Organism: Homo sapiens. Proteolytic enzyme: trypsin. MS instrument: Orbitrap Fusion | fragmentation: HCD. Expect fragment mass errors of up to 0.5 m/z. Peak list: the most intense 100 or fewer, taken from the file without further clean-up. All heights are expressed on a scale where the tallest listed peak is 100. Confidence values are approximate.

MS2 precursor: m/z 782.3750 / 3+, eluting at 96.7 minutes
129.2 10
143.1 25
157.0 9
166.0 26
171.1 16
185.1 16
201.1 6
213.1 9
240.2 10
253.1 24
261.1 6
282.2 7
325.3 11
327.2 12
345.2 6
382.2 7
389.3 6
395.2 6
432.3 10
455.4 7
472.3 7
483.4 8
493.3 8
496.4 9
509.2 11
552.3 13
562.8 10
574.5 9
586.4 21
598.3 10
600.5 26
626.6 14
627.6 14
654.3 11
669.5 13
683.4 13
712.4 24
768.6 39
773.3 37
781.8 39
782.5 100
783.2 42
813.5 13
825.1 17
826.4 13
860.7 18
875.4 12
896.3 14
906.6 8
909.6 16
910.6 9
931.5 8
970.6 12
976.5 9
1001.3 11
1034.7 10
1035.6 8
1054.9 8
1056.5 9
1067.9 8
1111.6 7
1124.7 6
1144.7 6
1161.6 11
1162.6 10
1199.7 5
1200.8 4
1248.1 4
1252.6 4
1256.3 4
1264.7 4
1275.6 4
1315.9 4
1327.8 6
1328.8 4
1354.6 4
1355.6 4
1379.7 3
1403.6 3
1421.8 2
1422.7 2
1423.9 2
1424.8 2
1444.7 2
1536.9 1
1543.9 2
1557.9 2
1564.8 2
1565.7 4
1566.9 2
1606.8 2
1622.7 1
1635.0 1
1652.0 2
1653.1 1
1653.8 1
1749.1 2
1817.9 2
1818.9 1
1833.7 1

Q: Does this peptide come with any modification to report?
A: Yes (oxidation on M24).

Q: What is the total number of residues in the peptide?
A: 24 amino acid residues.

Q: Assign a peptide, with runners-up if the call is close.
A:
1) GISSPSPINAFLSVDHLGGGGESM[+15.9949]	99%

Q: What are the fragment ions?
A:
m/z 166.0: y1
m/z 143.1: a2
m/z 253.1: y2
m/z 860.7: y17 2+
m/z 171.1: b2
m/z 627.6: b13-H2O 2+
m/z 327.2: b4-H2O
m/z 1161.6: y12
m/z 1001.3: y20 2+
m/z 240.2: b3-H2O
m/z 598.3: a7
m/z 1162.6: y12 13C
m/z 1056.5: y11-H2O
m/z 382.2: y3
m/z 1144.7: y23 2+
m/z 345.2: b4
m/z 1403.6: y14-H2O
m/z 1422.7: y14 13C
m/z 1606.8: y16
m/z 1421.8: y14
m/z 1622.7: b16

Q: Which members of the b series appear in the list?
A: b2, b4 and b16.

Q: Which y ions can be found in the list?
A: y1, y2, y3, y12, y14, y16, y17, y20 and y23.

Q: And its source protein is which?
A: Trinucleotide repeat-containing gene 6A protein (TNRC6A, Q8NDV7), residues 1939 to 1962.

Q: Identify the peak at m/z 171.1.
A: The annotation at m/z 171.1 is b2, which stands for the first 2 residues (GI), charge 1+.